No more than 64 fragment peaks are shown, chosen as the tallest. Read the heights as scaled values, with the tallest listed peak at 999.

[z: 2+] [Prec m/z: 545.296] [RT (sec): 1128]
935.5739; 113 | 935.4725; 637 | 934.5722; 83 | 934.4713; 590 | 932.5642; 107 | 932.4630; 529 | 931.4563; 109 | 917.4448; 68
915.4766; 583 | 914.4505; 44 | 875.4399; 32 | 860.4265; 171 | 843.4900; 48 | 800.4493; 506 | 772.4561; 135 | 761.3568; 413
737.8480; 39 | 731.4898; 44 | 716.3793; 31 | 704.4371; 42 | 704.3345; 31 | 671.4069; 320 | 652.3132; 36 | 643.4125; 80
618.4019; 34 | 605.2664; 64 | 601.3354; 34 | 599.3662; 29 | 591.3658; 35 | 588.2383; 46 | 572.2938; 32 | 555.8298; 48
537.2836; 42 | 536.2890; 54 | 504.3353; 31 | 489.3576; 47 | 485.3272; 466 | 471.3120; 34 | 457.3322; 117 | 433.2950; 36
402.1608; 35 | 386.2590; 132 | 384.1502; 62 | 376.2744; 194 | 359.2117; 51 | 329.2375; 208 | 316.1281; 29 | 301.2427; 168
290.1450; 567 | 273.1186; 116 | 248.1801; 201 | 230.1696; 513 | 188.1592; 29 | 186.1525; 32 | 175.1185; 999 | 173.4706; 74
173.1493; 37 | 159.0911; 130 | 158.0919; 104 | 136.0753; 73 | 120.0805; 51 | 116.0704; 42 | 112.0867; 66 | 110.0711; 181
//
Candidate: [+229.1629]-VGVWEDR
Reliability: 0.99
PTMs: a TMT 6/10/11-plex tag on the N-terminus
Chemical formula: C46[13C]4H77N12[15N]O14
Monoisotopic mass: 1088.5817 Da
Intensity explained: 59%
Bond coverage: 6 of 6
Protein: Phosphatase 2C-like protein (CTHT_0026620, G0S6L3)
Location: 130-136
Species: Chaetomium thermophilum
Labelled peaks:
imm. R-17: 112.0867
y1-17: 158.0919
imm. W: 159.0911
y1: 175.1185
tag ion: 230.1696
y2-17: 273.1186
y2: 290.1450
a1: 301.2427
int. WE: 316.1281
b1: 329.2375
b2: 386.2590
y3-17: 402.1608
a3: 457.3322
b3: 485.3272
p-18(2+): 536.2890
y4-17: 588.2383
y4: 605.2664
a4: 643.4125
b4: 671.4069
y5: 704.3345
y6: 761.3568
a5: 772.4561
b5: 800.4493
b6: 915.4766

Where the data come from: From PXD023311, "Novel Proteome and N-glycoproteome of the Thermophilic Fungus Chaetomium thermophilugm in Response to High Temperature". Taxonomy: Thermochaetoides thermophila. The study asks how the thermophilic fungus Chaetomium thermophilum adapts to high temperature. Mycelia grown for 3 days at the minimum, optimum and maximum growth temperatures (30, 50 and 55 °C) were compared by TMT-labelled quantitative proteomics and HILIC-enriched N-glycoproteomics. The sample: strain: CGMCC 3.17990; material: mycelium; medium: CCM medium; time: 3 days growth; temperature: 30, 50 and 55 °C mixed in one TMT set; fraction: 12. Proteins were digested with trypsin. MS2 spectra: HCD, acquired on Q Exactive Plus.